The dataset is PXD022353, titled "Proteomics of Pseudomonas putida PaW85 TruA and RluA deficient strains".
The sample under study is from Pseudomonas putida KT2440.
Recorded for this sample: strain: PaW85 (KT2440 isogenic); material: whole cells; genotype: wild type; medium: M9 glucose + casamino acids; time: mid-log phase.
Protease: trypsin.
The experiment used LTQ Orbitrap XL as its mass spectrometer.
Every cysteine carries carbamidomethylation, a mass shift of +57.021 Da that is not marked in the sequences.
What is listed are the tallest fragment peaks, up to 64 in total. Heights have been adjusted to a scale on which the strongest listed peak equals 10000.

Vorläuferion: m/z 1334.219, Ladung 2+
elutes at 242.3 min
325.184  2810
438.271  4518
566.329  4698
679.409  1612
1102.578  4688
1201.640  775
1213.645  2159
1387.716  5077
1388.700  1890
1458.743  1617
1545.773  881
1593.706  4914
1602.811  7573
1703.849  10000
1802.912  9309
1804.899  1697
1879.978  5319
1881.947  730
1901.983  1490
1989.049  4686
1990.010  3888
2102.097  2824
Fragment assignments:
- 1102.578: y11
- 1201.640: y12
- 1387.716: y14
- 1458.743: y15
- 1545.773: y16
- 1602.811: y17
- 1703.849: y18
- 1802.912: y19
- 1901.983: y20
- 2102.097: y22
- 1213.645: y26^2+
- 566.329: b7
- 679.409: b8
- 325.184: int. PAGV
- 438.271: int. PAGVL
Best match: AGIPAGVLSVVTGSAGEVGGELTGNSLVR (fairly high)
Chemical formula: C114H195N33O40
Calculated monoisotopic mass: 2666.4239 Da
Explained intensity: 72%
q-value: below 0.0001
From protein: Glutarate-semialdehyde dehydrogenase (davD, Q88RC0)
Order not fixed by the main ion series: A1-I3, P4-V7, G16-E17, G19-R29